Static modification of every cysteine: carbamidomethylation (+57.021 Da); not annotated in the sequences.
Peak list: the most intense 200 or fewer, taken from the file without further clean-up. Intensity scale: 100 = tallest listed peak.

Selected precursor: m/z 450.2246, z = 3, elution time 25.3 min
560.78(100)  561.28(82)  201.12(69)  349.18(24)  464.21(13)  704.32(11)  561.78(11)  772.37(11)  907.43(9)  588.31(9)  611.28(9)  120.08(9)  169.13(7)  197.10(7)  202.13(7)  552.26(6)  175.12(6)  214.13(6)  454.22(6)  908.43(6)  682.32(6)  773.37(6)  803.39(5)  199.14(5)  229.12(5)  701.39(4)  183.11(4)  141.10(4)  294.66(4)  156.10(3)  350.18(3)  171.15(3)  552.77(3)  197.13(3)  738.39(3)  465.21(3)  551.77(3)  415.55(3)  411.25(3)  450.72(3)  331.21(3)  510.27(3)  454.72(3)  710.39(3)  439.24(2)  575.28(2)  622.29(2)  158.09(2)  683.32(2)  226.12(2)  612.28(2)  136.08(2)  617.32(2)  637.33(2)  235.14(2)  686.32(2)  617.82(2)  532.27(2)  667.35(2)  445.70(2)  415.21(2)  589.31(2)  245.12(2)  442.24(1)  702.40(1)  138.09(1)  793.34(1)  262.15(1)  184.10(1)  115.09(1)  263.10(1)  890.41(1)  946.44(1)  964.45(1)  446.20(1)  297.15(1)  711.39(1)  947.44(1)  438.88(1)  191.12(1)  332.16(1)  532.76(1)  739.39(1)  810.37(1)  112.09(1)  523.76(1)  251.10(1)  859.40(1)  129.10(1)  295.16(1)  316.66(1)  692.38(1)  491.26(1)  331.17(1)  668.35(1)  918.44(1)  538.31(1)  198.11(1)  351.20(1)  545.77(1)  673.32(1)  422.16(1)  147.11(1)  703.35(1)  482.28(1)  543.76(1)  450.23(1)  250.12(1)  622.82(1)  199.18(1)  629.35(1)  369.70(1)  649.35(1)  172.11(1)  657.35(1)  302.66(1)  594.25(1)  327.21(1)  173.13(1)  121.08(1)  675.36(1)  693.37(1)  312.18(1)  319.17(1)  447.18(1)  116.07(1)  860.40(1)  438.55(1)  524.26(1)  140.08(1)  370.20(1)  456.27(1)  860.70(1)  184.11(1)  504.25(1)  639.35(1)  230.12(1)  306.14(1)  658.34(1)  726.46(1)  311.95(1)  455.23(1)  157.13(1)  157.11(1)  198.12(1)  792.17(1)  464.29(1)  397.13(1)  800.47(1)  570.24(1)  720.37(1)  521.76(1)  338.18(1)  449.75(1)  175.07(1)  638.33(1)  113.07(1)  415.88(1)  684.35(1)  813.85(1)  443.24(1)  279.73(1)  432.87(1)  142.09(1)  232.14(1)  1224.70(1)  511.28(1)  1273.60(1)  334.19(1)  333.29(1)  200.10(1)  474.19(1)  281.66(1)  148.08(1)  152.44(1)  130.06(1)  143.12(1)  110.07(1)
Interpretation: DLGRPQAFDSSR
Assignment confidence: confident
Modified residues: none
Chemical formula: C56H89N19O20
Calculated mass: 1347.6531 Da
Mass error: -0.9 ppm
Backbone bonds with an ion: 11 of 11
Observed mass: 1347.652 Da
Order not shown by the fragments: none
Labelled peaks: 560.78 (y_10^2); 561.28 (y_10^2 isotope); 201.12 (a_2); 349.18 (y_3); 464.21 (y_4); 561.78 (y_10^2 2nd isotope); 907.43 (y_8); 611.28 (y_5); 120.08 (imm F); 202.13 (a_2 isotope); 552.26 (y_10-NH3^2); 175.12 (y_1); 214.13 (int(GR)); 454.22 (y_8^2); 908.43 (y_8 isotope); 682.32 (y_6); 229.12 (b_2); 350.18 (y_3 isotope); 552.77 (y_10-NH3^2 isotope); 738.39 (b_7); 465.21 (y_4 isotope); 551.77 (y_10-H2O^2); 454.72 (y_8^2 isotope); 710.39 (a_7); 439.24 (int(GRPQ)); 158.09 (y_1-NH3); 683.32 (y_6 isotope); 226.12 (int(PQ)); 612.28 (y_5 isotope); 617.32 (y_11^2); 617.82 (y_11^2 isotope); 532.27 (y_9^2); 667.35 (b_6); 445.70 (y_8-NH3^2); 245.12 (y_2-NH3); 442.24 (b_4); 793.34 (y_7-NH3); 262.15 (y_2); 263.10 (int(FD)); 890.41 (y_8-NH3); 446.20 (y_4-H2O); 297.15 (int(PQA)); 332.16 (y_3-NH3); 532.76 (y_9^2 isotope); 739.39 (b_7 isotope); 810.37 (y_7); 112.09 (imm R-NH3); 523.76 (y_9-NH3^2); 331.17 (y_3-H2O); 668.35 (b_6 isotope); 369.70 (b_7^2); 649.35 (b_6-H2O); 594.25 (y_5-NH3); 327.21 (int(LGR)); 121.08 (imm F isotope); 447.18 (y_4-NH3); 524.26 (y_9-NH3^2 isotope); 370.20 (b_7^2 isotope); 639.35 (a_6); 230.12 (b_2 isotope); 306.14 (y_5^2); 157.11 (y_1-H2O); 198.12 (int(PQ-CO)); 720.37 (b_7-H2O); 175.07 (int(SS))

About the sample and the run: These are HCD spectra. Source: synthetic peptides.